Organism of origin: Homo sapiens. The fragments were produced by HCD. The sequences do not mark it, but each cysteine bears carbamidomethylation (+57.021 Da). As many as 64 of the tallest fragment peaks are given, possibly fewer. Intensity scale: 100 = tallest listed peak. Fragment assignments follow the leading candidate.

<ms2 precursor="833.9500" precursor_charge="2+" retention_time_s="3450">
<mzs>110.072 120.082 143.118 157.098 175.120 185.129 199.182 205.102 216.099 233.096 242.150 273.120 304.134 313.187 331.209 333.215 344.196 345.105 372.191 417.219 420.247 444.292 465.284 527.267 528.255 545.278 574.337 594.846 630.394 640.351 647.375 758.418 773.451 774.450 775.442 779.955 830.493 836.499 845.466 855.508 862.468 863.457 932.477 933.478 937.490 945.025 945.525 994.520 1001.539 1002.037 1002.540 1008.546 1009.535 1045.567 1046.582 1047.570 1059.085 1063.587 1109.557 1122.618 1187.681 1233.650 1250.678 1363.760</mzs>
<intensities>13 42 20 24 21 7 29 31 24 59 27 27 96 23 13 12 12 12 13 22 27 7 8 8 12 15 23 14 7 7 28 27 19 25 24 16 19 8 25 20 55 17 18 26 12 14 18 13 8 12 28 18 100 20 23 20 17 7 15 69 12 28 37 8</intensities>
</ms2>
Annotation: 333.215 [y3 +SVK], 420.247 [y4 +S], 647.375 [y7 +GGI], 775.442 [y8 +Q], 862.468 [y9 +S], 1009.535 [y10 +F], 1122.618 [y11 +I], 1250.678 [y12 +Q], 1363.760 [y13 +L], 233.096 [b2 +TM], 304.134 [b3 +A], 417.219 [b4 +L], 545.278 [b5 +Q], 1233.650 [y12-NH3], 527.267 [b5-H2O], 528.255 [b5-NH3], 640.351 [b6-H2O], 205.102 [a2], 185.129 [AL internal], 216.099 [SQ internal], 242.150 [LQ internal], 273.120 [SQG internal], 313.187 [ALQ internal], 120.082 [F immonium]
First choice: TMALQIFSQGGISSVK
Probability: 0.99
Mods: none
Formula: C73H123N19O23S
Monoisotopic mass: 1665.8760 Da
Share of listed intensity explained: 54%
Backbone bonds with an ion: 10 of 15
Protein match: Protein-glutamine gamma-glutamyltransferase E (TGM3, Q08188)
Position in protein: 112-127
Observed mass: 1665.885 Da